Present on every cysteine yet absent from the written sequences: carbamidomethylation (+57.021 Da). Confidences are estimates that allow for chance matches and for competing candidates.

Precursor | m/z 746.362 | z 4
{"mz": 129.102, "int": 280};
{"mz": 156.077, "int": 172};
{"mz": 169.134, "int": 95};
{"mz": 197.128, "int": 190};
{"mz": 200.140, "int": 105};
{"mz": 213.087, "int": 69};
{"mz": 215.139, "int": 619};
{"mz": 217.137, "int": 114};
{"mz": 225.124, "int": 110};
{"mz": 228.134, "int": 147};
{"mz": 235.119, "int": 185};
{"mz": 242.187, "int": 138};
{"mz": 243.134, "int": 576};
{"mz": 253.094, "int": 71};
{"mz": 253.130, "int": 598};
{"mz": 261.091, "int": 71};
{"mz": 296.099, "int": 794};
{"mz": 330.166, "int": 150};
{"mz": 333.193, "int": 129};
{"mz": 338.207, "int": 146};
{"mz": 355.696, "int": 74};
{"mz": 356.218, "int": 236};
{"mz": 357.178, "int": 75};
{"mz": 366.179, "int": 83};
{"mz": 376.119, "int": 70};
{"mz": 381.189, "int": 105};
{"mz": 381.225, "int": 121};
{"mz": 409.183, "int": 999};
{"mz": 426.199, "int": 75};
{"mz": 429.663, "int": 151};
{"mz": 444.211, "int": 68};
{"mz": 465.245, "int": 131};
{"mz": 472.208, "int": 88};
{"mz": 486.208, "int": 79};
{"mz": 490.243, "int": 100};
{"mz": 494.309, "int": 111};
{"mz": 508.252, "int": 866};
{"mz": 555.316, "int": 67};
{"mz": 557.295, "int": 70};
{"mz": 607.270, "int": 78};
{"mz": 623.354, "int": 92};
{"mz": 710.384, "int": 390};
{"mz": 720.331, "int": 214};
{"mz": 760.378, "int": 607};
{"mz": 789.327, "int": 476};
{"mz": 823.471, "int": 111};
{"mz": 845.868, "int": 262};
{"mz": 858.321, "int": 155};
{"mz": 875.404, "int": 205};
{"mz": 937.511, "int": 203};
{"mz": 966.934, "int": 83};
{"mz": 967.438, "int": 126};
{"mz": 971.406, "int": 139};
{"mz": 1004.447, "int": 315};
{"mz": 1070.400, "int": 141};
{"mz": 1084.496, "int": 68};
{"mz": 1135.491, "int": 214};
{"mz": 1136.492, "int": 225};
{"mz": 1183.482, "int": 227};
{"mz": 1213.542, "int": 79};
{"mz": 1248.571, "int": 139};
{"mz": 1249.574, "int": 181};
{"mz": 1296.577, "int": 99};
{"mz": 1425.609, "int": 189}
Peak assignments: {"409.18": "b3", "508.25": "b4", "296.10": "b2", "215.14": "int IE-CO", "253.13": "y2", "243.13": "int IE", "789.33": "b13 2+", "710.38": "y6", "845.87": "b14 2+", "356.22": "int LIE", "720.33": "b6", "937.51": "y8", "197.13": "int VP", "235.12": "y2-H2O", "156.08": "y1", "330.17": "int LSE", "228.13": "int IN", "338.21": "int LIE-H2O", "242.19": "int LK", "967.44": "b16 2+ 13C", "381.23": "y3", "823.47": "y7", "494.31": "y4", "225.12": "int IE-H2O", "381.19": "a3", "200.14": "int IN-CO", "490.24": "b4-H2O", "169.13": "int VP-CO", "623.35": "y5", "966.93": "b16 2+", "357.18": "int DQL", "355.70": "y6 2+", "213.09": "int PD", "444.21": "int NLSE"}
Proposed peptides:
* [Carbamyl]-DHLVPDPGCHYDQLIEINLSELKPH 99%
Bond coverage: 15 of 24
Source protein: Aconitate hydratase, mitochondrial (ACO2, Q99798)
Protein positions: 324-348

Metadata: The sample was obtained from Homo sapiens. The sample: clinical group: histologically normal; time: adult; material: CD4+ T cells; extract: basic reversed-phase peptide fractionation; method: basic reversed-phase fractionation, LTQ Orbitrap Elite; fraction: 24. The spectra were recorded with HCD fragmentation.